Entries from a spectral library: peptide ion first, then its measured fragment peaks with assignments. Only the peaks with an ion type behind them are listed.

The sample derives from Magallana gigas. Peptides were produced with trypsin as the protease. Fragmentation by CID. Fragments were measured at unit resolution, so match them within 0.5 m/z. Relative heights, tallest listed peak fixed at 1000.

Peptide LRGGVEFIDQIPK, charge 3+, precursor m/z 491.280
[244.2,332] [y2] [357.4,326] [y3 or y6^2] [380.3,270] [b7^2]
[430.9,651] [y7^2] [436.8,819] [b8^2] [558.2,167] [b10^2]
[600.4,989] [y5] [601.4,111] [y5+i] [612.5,473] [b6]
[615.0,1000] [b11^2] [663.5,118] [b12^2] [713.5,213] [y6]
[759.6,594] [b7]
Conf.: high, 99%

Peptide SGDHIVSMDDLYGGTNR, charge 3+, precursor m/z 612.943
[334.3,115] [y6^2] [390.3,52] [y3] [447.3,176] [y4]
[486.4,92] [y5-H2O] [504.3,722] [y5] [505.5,36] [y5+i]
[529.4,107] [b10^2] [571.7,111] [y10^2] [576.8,103] [b11-H2O^2]
[585.9,428] [b11^2] [649.4,115] [y6-H2O] [658.3,230] [b12-H2O^2]
[667.4,1000] [y6 or b12^2] [695.9,244] [b13^2] [724.6,62] [b14^2]
[774.9,45] [b15^2] [1170.5,121] [b11]
Conf.: high, 99%

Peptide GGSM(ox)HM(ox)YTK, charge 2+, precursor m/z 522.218
[411.3,94] [y3] [465.5,151] [y7^2] [486.4,90] [b5]
[513.5,1000] [precursor-H2O^2] [558.3,80] [y4] [695.4,149] [y5]
[696.5,59] [y5+i] [879.4,43] [b8-H2O] [897.3,108] [b8]
[898.3,42] [b8+i]
Conf.: high, 99%

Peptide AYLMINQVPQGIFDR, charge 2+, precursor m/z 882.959
[437.3,82] [y3] [479.3,22] [b4] [592.4,36] [b5]
[607.4,47] [y5] [689.3,44] [b6-NH3] [709.6,32] [y12^2]
[817.4,37] [b7-NH3] [818.3,24] [b7-NH3+i] [832.5,1000] [y7]
[833.4,17] [y7+i] [834.4,58] [b7] [916.6,191] [b8-NH3]
[931.5,145] [y8] [933.4,411] [b8] [1059.6,45] [y9]
[1173.6,135] [y10] [1286.7,27] [y11] [1475.8,17] [b13]
Conf.: high, 99%